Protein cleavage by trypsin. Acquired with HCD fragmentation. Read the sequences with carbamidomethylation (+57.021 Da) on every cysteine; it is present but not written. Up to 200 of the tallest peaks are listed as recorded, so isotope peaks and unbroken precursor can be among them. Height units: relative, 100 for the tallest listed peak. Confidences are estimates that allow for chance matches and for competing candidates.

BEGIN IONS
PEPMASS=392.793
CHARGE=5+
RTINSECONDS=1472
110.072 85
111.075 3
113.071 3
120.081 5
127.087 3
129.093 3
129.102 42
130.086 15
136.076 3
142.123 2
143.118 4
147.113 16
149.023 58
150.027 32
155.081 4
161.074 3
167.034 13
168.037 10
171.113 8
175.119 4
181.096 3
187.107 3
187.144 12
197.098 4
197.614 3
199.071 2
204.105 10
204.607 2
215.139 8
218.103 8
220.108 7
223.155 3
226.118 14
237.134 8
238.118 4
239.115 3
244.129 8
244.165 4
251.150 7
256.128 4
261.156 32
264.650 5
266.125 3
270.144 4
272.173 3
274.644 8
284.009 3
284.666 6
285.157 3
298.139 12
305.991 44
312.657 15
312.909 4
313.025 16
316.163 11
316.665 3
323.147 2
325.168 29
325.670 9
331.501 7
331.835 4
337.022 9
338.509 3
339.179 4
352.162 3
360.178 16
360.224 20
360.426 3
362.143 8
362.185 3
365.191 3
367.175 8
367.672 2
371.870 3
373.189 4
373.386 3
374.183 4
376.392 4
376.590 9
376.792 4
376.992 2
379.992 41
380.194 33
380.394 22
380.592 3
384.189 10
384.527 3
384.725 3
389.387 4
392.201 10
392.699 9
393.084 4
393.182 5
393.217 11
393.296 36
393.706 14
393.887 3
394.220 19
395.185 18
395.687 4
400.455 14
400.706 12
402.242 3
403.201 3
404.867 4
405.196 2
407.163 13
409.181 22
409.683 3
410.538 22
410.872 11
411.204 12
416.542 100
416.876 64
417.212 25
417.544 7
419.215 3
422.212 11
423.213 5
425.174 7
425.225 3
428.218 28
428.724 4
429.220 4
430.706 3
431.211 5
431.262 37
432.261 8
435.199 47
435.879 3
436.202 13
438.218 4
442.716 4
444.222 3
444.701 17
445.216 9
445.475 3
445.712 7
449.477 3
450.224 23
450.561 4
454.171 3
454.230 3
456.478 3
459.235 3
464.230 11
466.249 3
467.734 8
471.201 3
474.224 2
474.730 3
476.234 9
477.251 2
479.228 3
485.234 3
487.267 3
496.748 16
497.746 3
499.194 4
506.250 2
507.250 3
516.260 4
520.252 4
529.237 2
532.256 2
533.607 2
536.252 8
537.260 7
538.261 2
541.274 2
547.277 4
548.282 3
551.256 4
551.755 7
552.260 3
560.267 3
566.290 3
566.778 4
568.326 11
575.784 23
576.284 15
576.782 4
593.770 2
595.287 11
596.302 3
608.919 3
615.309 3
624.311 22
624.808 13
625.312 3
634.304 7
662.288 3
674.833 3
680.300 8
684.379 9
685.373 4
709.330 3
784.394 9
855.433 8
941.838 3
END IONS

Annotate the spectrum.
| m/z | ion |
|---|---|
| 110.072 | immonium H |
| 111.075 | immonium H isotope |
| 129.102 | y1-H2O |
| 130.086 | y1-NH3 |
| 147.113 | y1 |
| 199.071 | b2-CH4SO |
| 238.118 | int(TPG-H2O) |
| 244.129 | y2-NH3 |
| 256.128 | int(TPG) |
| 261.156 | y2 |
| 284.666 | y5²⁺ |
| 285.157 | int(AVN) |
| 298.139 | b3-CH4SO |
| 331.501 | y9³⁺ |
| 331.835 | y9³⁺ isotope |
| 352.162 | int(DVH) |
| 360.224 | y3 |
| 362.143 | b3 |
| 379.992 | p-CH4SO⁵⁺ |
| 380.194 | p-CH4SO⁵⁺ isotope |
| 380.394 | p-CH4SO⁵⁺ 2nd isotope |
| 380.592 | p-CH4SO⁵⁺ 3rd isotope |
| 384.189 | y11³⁺ |
| 384.527 | y11³⁺ isotope |
| 389.387 | p-NH3⁵⁺ |
| 416.542 | y12³⁺ |
| 416.876 | y12³⁺ isotope |
| 417.212 | y12³⁺ 2nd isotope |
| 417.544 | y12³⁺ 3rd isotope |
| 419.215 | y8-H2O²⁺ |
| 422.212 | int(HAVN) |
| 423.213 | int(HAVN) isotope |
| 425.174 | int(HASE) |
| 428.218 | y8²⁺ |
| 431.262 | y4 |
| 432.261 | y4 isotope |
| 435.199 | b4-CH4SO |
| 436.202 | b4-CH4SO isotope |
| 450.224 | y13³⁺ |
| 450.561 | y13³⁺ isotope |
| 471.201 | a4 |
| 496.748 | y9²⁺ |
| 499.194 | b4 |
| 533.607 | y15³⁺ |
| 547.277 | y10²⁺ |
| 548.282 | b5-CH4SO |
| 551.256 | int(PGTHAS) |
| 552.260 | int(PGTHAS) isotope |
| 566.778 | y11-H2O²⁺ |
| 568.326 | y5 |
| 575.784 | y11²⁺ |
| 576.284 | y11²⁺ isotope |
| 576.782 | y11²⁺ 2nd isotope |
| 615.309 | y12-H2O²⁺ |
| 624.311 | y12²⁺ |
| 624.808 | y12²⁺ isotope |
| 625.312 | y12²⁺ 2nd isotope |
| 674.833 | y13²⁺ |
| 784.394 | y7 |
| 855.433 | y8 |

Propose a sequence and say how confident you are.
M[Oxidation]DVHITPGTHASEHAVNK (99%)